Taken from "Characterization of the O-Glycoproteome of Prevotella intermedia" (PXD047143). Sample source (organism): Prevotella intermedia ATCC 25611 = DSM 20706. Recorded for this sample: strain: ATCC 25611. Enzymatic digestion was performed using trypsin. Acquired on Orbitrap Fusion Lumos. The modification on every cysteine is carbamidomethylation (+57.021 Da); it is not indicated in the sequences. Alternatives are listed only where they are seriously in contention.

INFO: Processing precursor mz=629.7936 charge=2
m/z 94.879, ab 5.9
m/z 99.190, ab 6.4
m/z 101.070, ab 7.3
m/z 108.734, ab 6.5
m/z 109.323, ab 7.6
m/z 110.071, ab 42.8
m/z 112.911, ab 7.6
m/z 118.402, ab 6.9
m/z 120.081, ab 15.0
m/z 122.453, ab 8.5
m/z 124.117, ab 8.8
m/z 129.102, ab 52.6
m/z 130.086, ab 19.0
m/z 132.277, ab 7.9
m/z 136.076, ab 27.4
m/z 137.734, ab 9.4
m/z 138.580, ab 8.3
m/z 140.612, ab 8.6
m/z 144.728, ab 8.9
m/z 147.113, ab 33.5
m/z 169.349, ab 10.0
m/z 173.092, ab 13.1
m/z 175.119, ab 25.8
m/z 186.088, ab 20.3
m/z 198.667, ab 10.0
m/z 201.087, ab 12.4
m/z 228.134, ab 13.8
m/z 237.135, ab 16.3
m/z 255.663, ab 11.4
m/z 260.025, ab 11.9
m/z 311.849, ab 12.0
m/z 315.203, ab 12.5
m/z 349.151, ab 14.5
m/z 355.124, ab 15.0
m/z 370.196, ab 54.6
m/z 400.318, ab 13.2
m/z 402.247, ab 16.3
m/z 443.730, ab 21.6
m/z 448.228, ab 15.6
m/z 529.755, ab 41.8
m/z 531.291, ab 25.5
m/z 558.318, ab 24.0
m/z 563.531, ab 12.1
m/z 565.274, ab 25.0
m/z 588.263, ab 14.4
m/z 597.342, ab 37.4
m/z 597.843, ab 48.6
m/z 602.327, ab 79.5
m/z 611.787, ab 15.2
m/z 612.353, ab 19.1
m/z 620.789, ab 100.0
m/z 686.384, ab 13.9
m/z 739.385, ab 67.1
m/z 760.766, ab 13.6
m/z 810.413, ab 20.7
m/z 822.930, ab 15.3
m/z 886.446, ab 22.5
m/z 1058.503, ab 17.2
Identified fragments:
  175.119 y1 +R
  402.247 y3 +NI
  531.291 y4 +E
  602.327 y5 +A
  739.385 y6 +H
  370.196 y6(2+)
  443.730 y7(2+) +F
  1058.503 y9 +GD
  529.755 y9(2+)
  565.274 y10(2+) +A
  201.087 b2 +EA
  355.124 b4-18
  173.092 a2
  620.789 p-18(2+)
  228.134 internal-NI
  110.071 Imm-H
  120.081 Imm-F
ID: EAGDFHAENIR, probability 99%
PTMs: none
Formula: C53H79N17O19
Explained intensity: 48%
Bond coverage: 8 of 10
Measured neutral mass: 1257.573 Da
Residues the ladder does not order: G3-D4, N9-I10